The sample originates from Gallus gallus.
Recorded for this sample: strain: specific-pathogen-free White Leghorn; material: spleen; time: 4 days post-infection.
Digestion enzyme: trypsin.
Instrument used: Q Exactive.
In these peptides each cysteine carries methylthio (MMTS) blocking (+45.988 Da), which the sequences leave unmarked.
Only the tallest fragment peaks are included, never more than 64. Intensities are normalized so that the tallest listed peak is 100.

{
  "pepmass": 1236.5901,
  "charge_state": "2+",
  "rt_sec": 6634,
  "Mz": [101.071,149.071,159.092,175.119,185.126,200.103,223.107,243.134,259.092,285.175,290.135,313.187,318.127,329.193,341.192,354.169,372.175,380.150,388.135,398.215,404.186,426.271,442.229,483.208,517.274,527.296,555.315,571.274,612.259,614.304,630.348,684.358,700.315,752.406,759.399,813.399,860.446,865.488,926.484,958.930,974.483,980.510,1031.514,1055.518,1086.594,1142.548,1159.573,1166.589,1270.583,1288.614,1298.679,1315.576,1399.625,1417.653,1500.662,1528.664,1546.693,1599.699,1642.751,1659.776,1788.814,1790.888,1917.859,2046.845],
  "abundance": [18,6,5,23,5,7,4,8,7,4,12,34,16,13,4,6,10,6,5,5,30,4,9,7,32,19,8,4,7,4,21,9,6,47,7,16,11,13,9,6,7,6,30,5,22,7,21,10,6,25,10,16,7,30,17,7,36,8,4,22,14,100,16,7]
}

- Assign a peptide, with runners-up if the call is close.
  IAQLEEELEEEQGNTEIINDR
Conf.: near certain, 99%

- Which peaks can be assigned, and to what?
  y1+ 175.119 | y3+ 404.186 | y4+ 517.274 | y5+ 630.348 | y6+ 759.399 | y7+ 860.446 | y8+ 974.483 | y9+ 1031.514 | y10+ 1159.573 | y11+ 1288.614 | y12+ 1417.653 | y13+ 1546.693 | y14+ 1659.776 | y15+ 1788.814 | y16+ 1917.859 | b2+ 185.126 | b3+ 313.187 | b4+ 426.271 | b5+ 555.315 | b6+ 684.358 | b7+ 813.399 | b8+ 926.484 | b9+ 1055.518 | y10-NH3+ 1142.548 | y10-H2O++ 571.274 | y11-H2O+ 1270.583 | y12-H2O+ 1399.625 | y12-H2O++ 700.315 | y13-H2O+ 1528.664 | y14-NH3+ 1642.751 | AQ internal 200.103 | LE internal 243.134 | EE internal 259.092 | LEE-H2O internal 354.169 | LEE internal 372.175 | EEE internal 388.135 | AQLE internal 442.229 | Imm-Q 101.071

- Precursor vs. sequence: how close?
  Expected m/z 1236.5905; deviation -0.3 ppm.

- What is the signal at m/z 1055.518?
  Ion b9+ is the peak at m/z 1055.518: the first 9 residues (IAQLEEELE), charge 1+.

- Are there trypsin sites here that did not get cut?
  Zero.

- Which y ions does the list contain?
  y1, y3, y4, y5, y6, y7, y8, y9, y10, y11, y12, y13, y14, y15 and y16.